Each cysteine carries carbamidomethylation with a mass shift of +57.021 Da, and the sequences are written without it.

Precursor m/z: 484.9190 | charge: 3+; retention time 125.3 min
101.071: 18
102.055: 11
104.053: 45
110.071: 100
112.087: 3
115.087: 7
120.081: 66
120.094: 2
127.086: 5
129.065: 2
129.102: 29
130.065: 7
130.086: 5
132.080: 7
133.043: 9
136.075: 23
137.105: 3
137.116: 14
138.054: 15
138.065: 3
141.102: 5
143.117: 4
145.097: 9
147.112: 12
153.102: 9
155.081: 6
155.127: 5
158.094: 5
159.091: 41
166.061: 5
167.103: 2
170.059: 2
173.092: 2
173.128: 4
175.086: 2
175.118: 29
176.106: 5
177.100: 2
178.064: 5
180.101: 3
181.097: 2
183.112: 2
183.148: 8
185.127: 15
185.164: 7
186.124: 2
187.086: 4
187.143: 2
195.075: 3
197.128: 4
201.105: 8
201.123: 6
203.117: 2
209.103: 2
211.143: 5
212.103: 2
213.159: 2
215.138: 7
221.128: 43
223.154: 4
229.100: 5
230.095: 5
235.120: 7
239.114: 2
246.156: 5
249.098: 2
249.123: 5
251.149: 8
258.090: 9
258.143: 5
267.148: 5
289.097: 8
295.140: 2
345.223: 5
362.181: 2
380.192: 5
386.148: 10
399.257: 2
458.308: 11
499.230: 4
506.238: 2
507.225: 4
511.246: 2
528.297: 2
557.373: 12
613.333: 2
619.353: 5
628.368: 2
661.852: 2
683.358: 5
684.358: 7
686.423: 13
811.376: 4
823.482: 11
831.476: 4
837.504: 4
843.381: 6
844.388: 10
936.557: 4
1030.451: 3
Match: MPCQLHQ(+0.98)VIVAR
Estimated probability: 99%
Modified residues: deamidation on Q7
Calculated mass: 1451.7377 Da
Mass error: -1.8 ppm
Organism: Homo sapiens
Ion assignments: 101.071 [imm(Q)] | 104.053 [imm(M)] | 110.071 [imm(H)] | 112.087 [imm(R-NH3)] | 133.043 [imm(C(cam))] | 158.094 [y1-NH3] | 175.118 [y1] | 201.105 [a2] | 229.100 [b2] | 246.156 [y2] | 345.223 [y3] | 380.192 [internal-LHQ(+0.98)] | 386.148 [internal-PCQ] | 458.308 [y4] | 499.230 [internal-PCQL] | 557.373 [y5] | 686.423 [y6] | 823.482 [y7] | 936.557 [y8]

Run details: The origin of the sample is Homo sapiens. Sample details: material: ectopic endometriotic stromal cells; method: SILAC spike-in standard, Q Exactive LC-MS/MS. Digestion of the proteins employed trypsin. Fragmentation mode: HCD.